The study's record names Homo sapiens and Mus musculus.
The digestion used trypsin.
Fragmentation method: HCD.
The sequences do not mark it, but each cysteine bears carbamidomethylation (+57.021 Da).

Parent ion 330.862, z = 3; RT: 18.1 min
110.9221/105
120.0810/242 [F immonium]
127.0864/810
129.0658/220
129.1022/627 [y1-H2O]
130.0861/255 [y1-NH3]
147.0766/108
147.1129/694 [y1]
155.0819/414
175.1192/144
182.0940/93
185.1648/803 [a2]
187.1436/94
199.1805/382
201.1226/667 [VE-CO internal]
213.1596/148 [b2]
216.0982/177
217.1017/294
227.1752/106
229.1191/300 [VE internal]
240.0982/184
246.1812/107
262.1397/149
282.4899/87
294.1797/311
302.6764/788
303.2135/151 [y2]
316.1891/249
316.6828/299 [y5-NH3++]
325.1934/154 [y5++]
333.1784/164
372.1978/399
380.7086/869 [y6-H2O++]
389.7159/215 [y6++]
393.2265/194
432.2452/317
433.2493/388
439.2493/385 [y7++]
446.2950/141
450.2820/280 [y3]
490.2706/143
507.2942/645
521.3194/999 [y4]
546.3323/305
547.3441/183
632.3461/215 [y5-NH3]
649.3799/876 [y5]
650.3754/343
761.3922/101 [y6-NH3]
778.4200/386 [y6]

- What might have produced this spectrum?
  LVEQAFRK (99%)